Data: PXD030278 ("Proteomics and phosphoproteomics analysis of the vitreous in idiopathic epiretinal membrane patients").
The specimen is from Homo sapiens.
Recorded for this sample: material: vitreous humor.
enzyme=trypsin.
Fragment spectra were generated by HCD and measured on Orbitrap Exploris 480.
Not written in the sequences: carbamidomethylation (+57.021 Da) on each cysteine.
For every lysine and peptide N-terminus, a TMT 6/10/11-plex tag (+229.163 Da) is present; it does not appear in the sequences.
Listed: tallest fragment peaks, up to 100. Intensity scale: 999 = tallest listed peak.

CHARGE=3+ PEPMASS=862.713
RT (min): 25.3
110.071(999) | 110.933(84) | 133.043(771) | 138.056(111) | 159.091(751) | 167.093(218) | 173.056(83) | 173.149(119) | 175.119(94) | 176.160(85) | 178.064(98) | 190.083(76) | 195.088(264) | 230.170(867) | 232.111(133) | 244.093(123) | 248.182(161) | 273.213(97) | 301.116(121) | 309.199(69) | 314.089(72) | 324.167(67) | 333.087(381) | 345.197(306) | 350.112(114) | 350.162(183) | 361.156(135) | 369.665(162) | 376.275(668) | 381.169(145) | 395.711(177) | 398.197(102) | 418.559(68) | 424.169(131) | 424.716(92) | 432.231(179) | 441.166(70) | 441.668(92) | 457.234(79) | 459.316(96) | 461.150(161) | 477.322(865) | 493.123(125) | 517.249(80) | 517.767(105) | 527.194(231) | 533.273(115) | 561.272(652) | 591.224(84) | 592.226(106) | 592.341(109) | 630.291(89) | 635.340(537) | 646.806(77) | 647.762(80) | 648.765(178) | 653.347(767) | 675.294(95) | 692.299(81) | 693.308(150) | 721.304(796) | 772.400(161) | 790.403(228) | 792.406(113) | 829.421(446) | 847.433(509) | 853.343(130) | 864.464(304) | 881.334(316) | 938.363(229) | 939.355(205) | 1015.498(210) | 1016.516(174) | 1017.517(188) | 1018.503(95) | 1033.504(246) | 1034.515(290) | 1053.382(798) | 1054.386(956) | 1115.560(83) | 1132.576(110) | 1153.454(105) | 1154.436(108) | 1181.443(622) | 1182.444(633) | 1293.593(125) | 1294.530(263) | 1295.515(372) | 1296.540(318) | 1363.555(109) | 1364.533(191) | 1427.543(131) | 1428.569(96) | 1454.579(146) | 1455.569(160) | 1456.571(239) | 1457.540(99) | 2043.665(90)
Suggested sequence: DSECCGDQLCVWGH[+15.9949]CTK
Estimated confidence: favoured
Next best: n/a
Measured neutral mass: 2585.117 Da
Explained peaks: y1+ at 376.275 | y2+ at 477.322 | y4+ at 790.403 | y4++ at 395.711 | y5+ at 847.433 | y6+ at 1033.504 | y6++ at 517.249 | y7+ at 1132.576 | y8++ at 646.806 | b1+ at 345.197 | b2+ at 432.231 | b3+ at 561.272 | b4+ at 721.304 | b5+ at 881.334 | b6+ at 938.363 | b7+ at 1053.382 | b8+ at 1181.443 | b9+ at 1294.530 | y2-H2O+ at 459.316 | y4-H2O+ at 772.400 | y5-H2O+ at 829.421 | y6-H2O+ at 1015.498 | y7-NH3+ at 1115.560 | a3+ at 533.273 | a4+ at 693.308 | a5+ at 853.343 | internal GD at 173.056 | internal DQ at 244.093 | internal GDQ at 301.116 | internal CGD at 333.087 | immonium H at 110.071 | immonium C(cam) at 133.043 | immonium W at 159.091 | cleaved tag at 230.170 | y6+ isotope at 1034.515 | b7+ isotope at 1054.386 | b8+ isotope at 1182.444